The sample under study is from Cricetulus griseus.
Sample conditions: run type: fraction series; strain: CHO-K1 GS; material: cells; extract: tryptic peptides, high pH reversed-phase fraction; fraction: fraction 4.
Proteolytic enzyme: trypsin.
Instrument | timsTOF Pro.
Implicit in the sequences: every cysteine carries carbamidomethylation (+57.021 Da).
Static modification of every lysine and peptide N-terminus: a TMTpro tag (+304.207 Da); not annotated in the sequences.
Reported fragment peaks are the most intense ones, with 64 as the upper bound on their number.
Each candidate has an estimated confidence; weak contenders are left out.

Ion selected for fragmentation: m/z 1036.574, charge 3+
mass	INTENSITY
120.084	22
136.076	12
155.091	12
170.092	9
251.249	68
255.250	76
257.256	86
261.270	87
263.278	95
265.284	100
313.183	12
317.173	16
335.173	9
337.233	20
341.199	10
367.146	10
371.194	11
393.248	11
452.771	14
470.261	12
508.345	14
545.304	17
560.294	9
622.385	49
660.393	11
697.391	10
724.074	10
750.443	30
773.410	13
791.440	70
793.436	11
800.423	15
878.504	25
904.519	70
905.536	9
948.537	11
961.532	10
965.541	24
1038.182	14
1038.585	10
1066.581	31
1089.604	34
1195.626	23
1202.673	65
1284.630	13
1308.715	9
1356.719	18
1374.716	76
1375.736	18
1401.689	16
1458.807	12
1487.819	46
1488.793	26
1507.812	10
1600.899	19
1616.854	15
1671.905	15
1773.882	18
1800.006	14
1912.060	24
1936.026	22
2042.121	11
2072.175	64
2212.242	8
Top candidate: VQQMIGQIDGLIAQLETSQQNGK - almost certain, 99%
PTMs: only the fixed ones; Calculated mass: 3106.6942 Da; Share of listed intensity explained: 39%; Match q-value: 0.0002; Residues the ladder does not order: V1-Q3, D9-G10, A13-Q14, G22-K23
Fragment matches:
1374.716	b10+
904.519	b5+
791.440	b4+
1202.673	b8+
622.385	y3+
1487.819	b11+
1089.604	b7+
1066.581	y7+
750.443	y4+
878.504	y5+
965.541	y6+
1195.626	y8+
1600.899	b12+
1356.719	b10-H2O+
1800.006	b14+
508.345	y2+
371.194	int QLE
660.393	b3+
2042.121	b16+
1507.812	y11+
961.532	b6+
1308.715	y9+